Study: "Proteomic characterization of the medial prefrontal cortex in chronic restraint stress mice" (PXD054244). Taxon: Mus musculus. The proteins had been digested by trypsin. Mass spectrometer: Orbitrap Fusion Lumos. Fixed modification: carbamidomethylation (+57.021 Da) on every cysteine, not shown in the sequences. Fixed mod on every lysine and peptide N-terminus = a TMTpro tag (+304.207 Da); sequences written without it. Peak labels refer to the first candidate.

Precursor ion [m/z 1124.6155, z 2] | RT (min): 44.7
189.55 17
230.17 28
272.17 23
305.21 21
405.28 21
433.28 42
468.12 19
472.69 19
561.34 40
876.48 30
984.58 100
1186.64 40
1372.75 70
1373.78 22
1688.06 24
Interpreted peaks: 272.17 (y(2)); 984.58 (y(10)); 1186.64 (y(12)); 1372.75 (y(14)); 433.28 (b(1)); 561.34 (b(2)); 876.48 (b(5)); 405.28 (a(1)); 305.21 (cleaved tag)
Proposed peptide: QQLSDSVSDTVALSAAVPR
Confidence in the match: 0.90
Other possibilities: n/a
Modifications: only the fixed ones; Molecular formula: C89[13C]7H163N25[15N]2O34; Precursor error: +5.9 ppm; Share of listed intensity explained: 75%; Bond coverage: 6 of 18; Source protein: Phosphofurin acidic cluster sorting protein 2 (Pacs2, Q3V3Q7); Position in protein: 334-352; Observed mass: 2247.216 Da